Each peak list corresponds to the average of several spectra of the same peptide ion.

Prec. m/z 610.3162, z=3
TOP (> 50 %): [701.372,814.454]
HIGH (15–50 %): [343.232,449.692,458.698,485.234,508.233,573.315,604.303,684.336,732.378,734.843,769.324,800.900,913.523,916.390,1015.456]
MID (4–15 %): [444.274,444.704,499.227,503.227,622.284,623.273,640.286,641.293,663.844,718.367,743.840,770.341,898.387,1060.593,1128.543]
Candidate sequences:
#1 EVHHHEFVIQETPVK (confidence 99%)
Share of listed intensity explained: 92%
Cleavages seen: 11 of 14
Assigned peaks: {"y3": 343.232, "y4": 444.274, "b7-H2O²⁺": 449.692, "b7²⁺": 458.698, "b8-H2O²⁺": 499.227, "b4": 503.227, "b8²⁺": 508.233, "y5": 573.315, "precursor-H2O³⁺": 604.303, "b5-H2O": 622.284, "b5": 640.286, "y11²⁺": 663.844, "y6-NH3": 684.336, "y6": 701.372, "y12²⁺": 732.378, "b12-H2O²⁺": 734.843, "b12²⁺": 743.840, "b6": 769.324, "b6 M+1": 770.341, "y13²⁺": 800.900, "y7": 814.454, "b7-H2O": 898.387, "y8": 913.523, "b7": 916.390, "b8": 1015.456, "y9": 1060.593, "b9": 1128.543}

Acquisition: Species: Zea mays. The data were collected using CID fragmentation.